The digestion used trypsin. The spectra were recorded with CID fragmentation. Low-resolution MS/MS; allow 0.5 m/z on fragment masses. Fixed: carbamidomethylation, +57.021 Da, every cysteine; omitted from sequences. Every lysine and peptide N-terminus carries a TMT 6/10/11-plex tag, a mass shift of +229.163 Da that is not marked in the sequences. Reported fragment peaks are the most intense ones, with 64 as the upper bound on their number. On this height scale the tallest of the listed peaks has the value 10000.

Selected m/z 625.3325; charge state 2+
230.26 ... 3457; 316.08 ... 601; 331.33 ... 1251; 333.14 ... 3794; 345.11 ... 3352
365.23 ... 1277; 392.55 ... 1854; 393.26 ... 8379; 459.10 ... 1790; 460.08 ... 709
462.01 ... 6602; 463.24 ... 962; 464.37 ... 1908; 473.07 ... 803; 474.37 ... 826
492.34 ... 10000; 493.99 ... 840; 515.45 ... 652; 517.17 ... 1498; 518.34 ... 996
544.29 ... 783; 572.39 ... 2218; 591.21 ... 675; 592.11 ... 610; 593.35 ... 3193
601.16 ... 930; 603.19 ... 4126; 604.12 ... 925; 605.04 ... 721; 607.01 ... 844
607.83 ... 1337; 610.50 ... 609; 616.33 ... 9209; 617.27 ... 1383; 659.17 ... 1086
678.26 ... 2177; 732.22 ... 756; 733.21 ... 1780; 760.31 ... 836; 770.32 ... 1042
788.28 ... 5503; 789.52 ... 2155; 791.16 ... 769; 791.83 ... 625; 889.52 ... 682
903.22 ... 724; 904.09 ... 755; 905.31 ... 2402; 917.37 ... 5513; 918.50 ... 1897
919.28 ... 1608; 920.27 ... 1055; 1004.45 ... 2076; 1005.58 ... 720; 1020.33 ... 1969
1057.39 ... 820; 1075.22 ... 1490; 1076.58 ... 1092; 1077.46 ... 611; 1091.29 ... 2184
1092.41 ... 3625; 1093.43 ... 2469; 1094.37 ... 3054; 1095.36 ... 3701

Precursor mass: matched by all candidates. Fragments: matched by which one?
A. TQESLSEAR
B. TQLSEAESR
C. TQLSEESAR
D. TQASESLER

TQLSEESAR, choice C. The matched b and y ions number 9 for A, 12 for B, 15 for C and 7 for D.

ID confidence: confident
Explained peaks: 316.08 (y3-NH3) | 333.14 (y3) | 459.10 (b2) | 462.01 (y4) | 544.29 (a3) | 572.39 (b3) | 591.21 (y5) | 616.33 (precursor-H2O^2+) | 678.26 (y6) | 770.32 (b5-H2O) | 788.28 (b5) | 889.52 (a6) | 917.37 (b6) | 918.50 (b6 M+1) | 1004.45 (b7) | 1005.58 (b7 M+1) | 1057.39 (b8-H2O)